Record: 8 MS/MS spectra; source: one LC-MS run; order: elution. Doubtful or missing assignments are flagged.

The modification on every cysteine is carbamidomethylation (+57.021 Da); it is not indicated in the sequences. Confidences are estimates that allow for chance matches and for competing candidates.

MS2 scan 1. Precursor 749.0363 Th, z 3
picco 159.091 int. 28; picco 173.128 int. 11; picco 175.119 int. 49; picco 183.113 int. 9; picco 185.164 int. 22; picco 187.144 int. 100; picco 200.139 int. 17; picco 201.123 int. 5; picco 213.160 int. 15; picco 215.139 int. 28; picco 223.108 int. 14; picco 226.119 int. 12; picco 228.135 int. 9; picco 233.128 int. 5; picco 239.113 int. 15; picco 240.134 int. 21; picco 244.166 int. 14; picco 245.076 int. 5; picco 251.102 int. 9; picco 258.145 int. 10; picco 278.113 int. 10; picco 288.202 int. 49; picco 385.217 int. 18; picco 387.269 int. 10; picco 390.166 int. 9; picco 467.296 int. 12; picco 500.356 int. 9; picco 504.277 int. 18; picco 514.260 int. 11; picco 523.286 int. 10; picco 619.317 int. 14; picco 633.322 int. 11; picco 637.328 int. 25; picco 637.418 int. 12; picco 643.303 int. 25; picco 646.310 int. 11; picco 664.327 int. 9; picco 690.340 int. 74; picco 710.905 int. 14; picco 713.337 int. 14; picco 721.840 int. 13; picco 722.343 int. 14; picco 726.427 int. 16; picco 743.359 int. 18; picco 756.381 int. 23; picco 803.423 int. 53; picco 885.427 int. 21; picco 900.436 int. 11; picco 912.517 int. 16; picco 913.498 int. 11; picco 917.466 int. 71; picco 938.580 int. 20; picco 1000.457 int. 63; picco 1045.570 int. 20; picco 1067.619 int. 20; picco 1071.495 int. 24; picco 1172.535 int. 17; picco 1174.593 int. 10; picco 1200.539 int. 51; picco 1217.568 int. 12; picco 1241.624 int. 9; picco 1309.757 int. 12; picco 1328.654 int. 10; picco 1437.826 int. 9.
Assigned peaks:
  175.119 y1+
  200.139 int NL-CO
  228.135 int NL
  240.134 int EK-H2O
  245.076 int DE
  258.145 int EK
  288.202 y2+
  385.217 b3+
  504.277 y4+
  514.260 b4+
  523.286 y9++
  633.322 y5+
  643.303 b5+
  690.340 y6+
  721.840 b12++
  722.343 b12++ isotope
  743.359 precursor-NH3+++
  756.381 b6+
  803.423 y7+
  885.427 b7+
  900.436 y8-NH3+
  917.466 y8+
  1000.457 b8+
  1045.570 y9+
  1071.495 b9+
  1172.535 a10+
  1174.593 y10+
  1200.539 b10+
Suggested sequence: RLDEELEDAEKNLGESEIR
Conf.: almost certain, 99%
Backbone bonds with an ion: 15 of 18
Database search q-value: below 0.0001
Protein match: 26S proteasome non-ATPase regulatory subunit 6 (PSMD6, Q15008)

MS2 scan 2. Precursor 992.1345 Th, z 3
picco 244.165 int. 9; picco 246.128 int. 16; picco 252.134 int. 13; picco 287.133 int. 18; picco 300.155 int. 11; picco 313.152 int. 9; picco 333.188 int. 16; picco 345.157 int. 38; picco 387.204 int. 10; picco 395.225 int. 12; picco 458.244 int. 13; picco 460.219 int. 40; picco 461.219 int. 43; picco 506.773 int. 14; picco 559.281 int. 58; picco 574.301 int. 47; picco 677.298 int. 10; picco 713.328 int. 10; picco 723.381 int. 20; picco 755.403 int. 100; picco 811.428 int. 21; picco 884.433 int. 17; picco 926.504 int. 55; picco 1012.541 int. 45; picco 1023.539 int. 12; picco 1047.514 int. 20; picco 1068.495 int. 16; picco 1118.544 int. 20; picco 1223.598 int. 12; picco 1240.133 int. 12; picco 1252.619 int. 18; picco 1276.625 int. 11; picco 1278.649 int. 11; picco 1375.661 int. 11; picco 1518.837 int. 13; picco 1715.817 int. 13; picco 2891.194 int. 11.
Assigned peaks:
  333.188 y3+
  345.157 b3+
  387.204 int ICI
  458.244 b4+
  559.281 y5+
  755.403 y7+
  884.433 y8+
  1047.514 y9+
  1068.495 b9+
  1118.544 y10+
  1252.619 b11+
  1276.625 y12+
Suggested sequence: AICIVDVCHALTTEDGTAYEPVPEGTR
Conf.: highly likely, 90%
Backbone bonds with an ion: 11 of 26
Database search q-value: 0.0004
Protein match: Disintegrin and metalloproteinase domain-containing protein 8 (ADAM8, P78325)

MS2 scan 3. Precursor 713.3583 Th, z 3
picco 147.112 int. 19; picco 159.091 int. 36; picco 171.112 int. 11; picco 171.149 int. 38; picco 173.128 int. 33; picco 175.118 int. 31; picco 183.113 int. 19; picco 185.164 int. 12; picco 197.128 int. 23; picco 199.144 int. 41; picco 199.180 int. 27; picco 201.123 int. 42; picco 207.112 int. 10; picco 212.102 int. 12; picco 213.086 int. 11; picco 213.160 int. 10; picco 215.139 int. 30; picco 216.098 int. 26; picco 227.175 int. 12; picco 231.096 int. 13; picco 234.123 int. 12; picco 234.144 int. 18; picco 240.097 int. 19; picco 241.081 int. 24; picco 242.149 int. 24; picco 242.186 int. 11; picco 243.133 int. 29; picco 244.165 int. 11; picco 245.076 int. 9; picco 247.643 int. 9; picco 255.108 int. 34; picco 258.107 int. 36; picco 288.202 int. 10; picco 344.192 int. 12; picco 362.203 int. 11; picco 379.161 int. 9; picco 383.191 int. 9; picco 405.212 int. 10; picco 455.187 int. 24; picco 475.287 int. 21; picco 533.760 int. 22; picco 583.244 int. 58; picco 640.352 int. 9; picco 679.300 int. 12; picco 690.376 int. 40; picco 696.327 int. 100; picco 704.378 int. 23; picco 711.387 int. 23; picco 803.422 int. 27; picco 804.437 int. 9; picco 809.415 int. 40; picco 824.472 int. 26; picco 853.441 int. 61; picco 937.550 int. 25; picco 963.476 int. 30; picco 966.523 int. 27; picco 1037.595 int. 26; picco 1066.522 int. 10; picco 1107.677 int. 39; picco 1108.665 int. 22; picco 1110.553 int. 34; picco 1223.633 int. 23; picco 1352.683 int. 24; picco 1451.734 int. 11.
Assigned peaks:
  173.128 a2+
  175.118 y1+
  183.113 b2-H2O+
  201.123 b2+
  704.378 y6+
  963.476 y8+
  1110.553 y9+
  1223.633 y10+
  1352.683 y11+
  1451.734 y12+
Suggested sequence: VTEEDIVELFCVCGALKR
Conf.: highly likely, 90%
Backbone bonds with an ion: 8 of 17
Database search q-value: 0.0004
Protein match: Polymerase delta-interacting protein 3 (POLDIP3, Q9BY77)

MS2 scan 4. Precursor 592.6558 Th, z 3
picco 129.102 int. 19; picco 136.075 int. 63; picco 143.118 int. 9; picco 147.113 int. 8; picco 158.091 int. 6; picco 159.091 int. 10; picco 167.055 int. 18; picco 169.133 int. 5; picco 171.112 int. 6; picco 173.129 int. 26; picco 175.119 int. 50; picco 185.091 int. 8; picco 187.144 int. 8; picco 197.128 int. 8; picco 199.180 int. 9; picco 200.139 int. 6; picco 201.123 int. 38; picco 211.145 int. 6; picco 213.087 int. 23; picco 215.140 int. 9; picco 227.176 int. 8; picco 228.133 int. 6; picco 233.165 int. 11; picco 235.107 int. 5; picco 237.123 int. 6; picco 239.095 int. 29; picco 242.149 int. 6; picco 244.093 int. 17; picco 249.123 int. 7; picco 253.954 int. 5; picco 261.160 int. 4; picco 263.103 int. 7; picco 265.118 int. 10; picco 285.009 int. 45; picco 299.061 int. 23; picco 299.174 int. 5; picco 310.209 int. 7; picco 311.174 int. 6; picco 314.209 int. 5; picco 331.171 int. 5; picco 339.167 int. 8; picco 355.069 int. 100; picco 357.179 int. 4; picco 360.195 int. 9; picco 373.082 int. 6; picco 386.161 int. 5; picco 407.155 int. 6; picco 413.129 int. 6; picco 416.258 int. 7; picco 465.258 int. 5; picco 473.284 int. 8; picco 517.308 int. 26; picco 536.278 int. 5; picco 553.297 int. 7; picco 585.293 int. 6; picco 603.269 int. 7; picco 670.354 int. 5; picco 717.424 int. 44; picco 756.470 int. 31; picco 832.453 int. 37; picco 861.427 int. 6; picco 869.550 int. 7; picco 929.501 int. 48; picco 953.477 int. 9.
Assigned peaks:
  136.075 Y immonium
  158.091 y1-NH3+
  175.119 y1+
  244.093 b2+
  339.167 b3-H2O+
  357.179 b3+
  416.258 y3+
  465.258 y8++
  517.308 y4+
  553.297 b5-H2O+
  717.424 y6+
  832.453 y7+
  929.501 y8+
Suggested sequence: ENLLTYLPDSLTQLR
Conf.: almost certain, 99%
Backbone bonds with an ion: 8 of 14
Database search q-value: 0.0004
Protein match: Leucine-rich repeat-containing protein 1 (LRRC1, Q9BTT6)

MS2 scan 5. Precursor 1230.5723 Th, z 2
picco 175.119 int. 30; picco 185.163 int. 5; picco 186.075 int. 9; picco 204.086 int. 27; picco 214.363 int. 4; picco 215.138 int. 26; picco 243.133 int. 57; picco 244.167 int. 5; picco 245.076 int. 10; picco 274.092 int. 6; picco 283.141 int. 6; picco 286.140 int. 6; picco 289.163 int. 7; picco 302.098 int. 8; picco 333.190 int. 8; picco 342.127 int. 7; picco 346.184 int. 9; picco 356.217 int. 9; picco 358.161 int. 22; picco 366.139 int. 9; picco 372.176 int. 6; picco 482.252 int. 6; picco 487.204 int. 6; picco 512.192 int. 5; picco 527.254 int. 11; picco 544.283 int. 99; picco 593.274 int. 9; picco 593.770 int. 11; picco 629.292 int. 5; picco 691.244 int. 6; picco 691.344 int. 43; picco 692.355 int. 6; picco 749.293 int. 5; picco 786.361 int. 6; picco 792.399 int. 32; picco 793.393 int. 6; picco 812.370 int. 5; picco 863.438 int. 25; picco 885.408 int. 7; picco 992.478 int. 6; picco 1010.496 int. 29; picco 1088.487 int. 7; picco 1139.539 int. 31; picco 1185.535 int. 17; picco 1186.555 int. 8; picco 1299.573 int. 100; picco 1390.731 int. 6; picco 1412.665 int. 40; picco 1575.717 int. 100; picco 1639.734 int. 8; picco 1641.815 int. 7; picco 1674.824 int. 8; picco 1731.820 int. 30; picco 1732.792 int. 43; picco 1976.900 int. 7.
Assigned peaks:
  175.119 y1+
  215.138 a2+
  243.133 b2+
  245.076 int ED
  286.140 int EGV
  289.163 y2+
  302.098 int DEG
  346.184 y3+
  356.217 b3+
  358.161 int LED
  372.176 int ELE
  487.204 int ELED
  527.254 y5-NH3+
  544.283 y5+
  691.344 y6+
  786.361 b7+
  792.399 y7+
  863.438 y8+
  885.408 b8+
  992.478 y9-H2O+
  1010.496 y9+
  1139.539 y10+
  1299.573 y11+
  1412.665 y12+
  1575.717 y13+
  1674.824 y14+
  1731.820 y15+
Suggested sequence: LELEDEGVYICEFATFPTGNR
Conf.: almost certain, 99%
Backbone bonds with an ion: 16 of 20
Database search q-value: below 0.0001
Protein match: Nectin-1 (NECTIN1, Q15223)

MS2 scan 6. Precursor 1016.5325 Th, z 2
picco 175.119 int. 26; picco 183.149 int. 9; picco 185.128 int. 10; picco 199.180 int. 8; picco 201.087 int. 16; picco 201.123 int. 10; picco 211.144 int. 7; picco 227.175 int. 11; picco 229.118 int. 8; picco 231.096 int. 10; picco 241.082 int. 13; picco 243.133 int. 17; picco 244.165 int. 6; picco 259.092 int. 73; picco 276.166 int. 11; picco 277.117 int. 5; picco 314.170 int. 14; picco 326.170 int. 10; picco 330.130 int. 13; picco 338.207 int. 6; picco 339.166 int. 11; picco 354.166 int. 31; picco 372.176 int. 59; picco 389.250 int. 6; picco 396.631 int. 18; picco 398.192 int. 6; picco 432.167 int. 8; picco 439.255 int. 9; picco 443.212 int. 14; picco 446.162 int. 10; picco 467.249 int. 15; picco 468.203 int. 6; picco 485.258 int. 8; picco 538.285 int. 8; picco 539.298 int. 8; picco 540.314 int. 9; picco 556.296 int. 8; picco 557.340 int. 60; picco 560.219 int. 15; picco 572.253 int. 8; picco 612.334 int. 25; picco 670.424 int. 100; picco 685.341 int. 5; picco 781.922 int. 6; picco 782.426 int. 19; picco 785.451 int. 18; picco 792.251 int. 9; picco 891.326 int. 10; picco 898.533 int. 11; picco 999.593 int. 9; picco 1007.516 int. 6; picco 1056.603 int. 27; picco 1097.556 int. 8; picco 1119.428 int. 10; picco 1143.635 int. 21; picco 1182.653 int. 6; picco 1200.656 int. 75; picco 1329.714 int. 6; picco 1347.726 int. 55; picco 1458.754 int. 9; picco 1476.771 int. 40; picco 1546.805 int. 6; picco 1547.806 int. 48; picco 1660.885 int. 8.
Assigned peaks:
  175.119 y1+
  183.149 int LP-CO
  185.128 int LA
  199.180 int LL-CO
  201.087 int AE
  201.123 int LD-CO
  211.144 int LP
  227.175 int LL
  229.118 int LD
  231.096 a2+
  241.082 b2-H2O+
  243.133 int EL
  259.092 b2+
  276.166 y2+
  277.117 int EF
  314.170 int LAE
  326.170 int DLP
  354.166 b3-H2O+
  372.176 b3+
  389.250 y3+
  439.255 int LDLP
  467.249 b4-H2O+
  485.258 b4+
  538.285 b5-H2O+
  540.314 y5-NH3+
  556.296 b5+
  557.340 y5+
  670.424 y6+
  685.341 b6+
  785.451 y7+
  898.533 y8+
  1056.603 y10+
  1143.635 y11+
  1182.653 y12-H2O+
  1200.656 y12+
  1329.714 y13-H2O+
  1347.726 y13+
  1458.754 y14-H2O+
  1476.771 y14+
  1547.806 y15+
  1660.885 y16+
Suggested sequence: EELLAEFGSGTLDLPALTR
Conf.: almost certain, 99%
Backbone bonds with an ion: 15 of 18
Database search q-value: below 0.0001
Protein match: Epiplakin (EPPK1, P58107)

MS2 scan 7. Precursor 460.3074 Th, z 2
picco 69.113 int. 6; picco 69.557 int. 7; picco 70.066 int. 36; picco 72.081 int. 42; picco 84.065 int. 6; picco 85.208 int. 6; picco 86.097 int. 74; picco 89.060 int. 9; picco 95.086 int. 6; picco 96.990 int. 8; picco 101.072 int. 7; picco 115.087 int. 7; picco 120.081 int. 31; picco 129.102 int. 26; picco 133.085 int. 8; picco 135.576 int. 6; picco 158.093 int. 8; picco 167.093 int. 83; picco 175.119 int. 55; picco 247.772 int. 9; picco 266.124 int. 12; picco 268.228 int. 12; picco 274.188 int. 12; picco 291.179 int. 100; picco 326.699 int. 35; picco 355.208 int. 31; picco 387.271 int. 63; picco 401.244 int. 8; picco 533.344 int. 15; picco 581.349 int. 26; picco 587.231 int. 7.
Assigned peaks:
  72.081 V immonium
  86.097 L/I immonium
  158.093 y1-NH3+
  175.119 y1+
  387.271 y3+
  533.344 b4+
Suggested sequence: YKKLVLR
Conf.: more likely than not, 70%

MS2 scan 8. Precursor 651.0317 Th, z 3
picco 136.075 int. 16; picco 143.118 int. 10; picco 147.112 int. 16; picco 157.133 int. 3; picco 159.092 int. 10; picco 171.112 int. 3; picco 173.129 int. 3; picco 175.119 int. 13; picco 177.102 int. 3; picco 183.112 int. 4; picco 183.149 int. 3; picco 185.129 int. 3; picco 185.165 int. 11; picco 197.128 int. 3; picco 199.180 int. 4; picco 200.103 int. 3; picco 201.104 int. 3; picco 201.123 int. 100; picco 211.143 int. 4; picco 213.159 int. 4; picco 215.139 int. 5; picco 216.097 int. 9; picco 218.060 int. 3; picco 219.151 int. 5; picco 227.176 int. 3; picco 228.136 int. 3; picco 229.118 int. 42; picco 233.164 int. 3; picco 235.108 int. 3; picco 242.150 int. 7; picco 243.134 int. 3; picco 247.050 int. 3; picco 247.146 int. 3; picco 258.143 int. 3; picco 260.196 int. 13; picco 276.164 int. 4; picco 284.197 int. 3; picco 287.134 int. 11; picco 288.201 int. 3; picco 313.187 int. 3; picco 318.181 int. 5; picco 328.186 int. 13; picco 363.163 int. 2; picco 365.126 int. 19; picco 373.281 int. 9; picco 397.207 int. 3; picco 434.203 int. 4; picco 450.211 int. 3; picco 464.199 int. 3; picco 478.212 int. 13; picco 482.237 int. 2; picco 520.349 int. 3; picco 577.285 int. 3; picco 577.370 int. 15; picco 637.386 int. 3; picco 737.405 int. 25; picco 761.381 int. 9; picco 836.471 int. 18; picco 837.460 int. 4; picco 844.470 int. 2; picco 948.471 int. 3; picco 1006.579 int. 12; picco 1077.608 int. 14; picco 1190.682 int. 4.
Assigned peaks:
  143.118 int GL-CO
  147.112 y1+
  157.133 int AL-CO
  171.112 int GL
  185.129 int AL
  185.165 int IV-CO
  199.180 int II-CO
  200.103 int QA
  201.123 a2+
  213.159 int IV
  216.097 int SQ
  218.060 int CG
  219.151 int VF-CO
  227.176 int II
  229.118 b2+
  235.108 int FS
  242.150 int LAG
  247.146 int VF
  260.196 y2+
  287.134 int SQA
  313.187 int QAL
  318.181 int GFI
  328.186 b3+
  363.163 int FSQ
  365.126 int CGF
  373.281 y3+
  434.203 int FSQA
  464.199 int VCGF
  478.212 int CGFI
  520.349 y4+
  577.370 y5+
  737.405 y6+
  761.381 b7+
  836.471 y7+
  1006.579 y9+
  1077.608 y10+
Suggested sequence: DIVFSQALAGLVCGFIIK
Conf.: almost certain, 99%
Backbone bonds with an ion: 12 of 17
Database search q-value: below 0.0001
Protein match: Inositol polyphosphate 4-phosphatase type II (INPP4B, O15327)

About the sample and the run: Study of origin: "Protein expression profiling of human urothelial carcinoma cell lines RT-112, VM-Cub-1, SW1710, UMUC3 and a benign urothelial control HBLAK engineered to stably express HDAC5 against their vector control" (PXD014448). Biological source: Homo sapiens. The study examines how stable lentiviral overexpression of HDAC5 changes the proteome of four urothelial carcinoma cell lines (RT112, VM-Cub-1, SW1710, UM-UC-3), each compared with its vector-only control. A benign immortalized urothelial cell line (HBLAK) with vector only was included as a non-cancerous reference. Cells lysed in urea/thiourea/CHAPS buffer, proteins stacked in acrylamide gel, in-gel trypsin digestion; label-free LC-MS on Ultimate 3000 RSLC with 2 h gradient and Q Exactive Plus, data-dependent top10; MaxQuant LFQ. Experimental condition: strain: RT-112; material: cultured cells; genotype: HDAC5 overexpression (lentiviral); health: urothelial carcinoma; medium: DMEM GlutaMAX with 10% fetal calf serum. The peptides result from digestion with trypsin. Peptide fragmentation: HCD.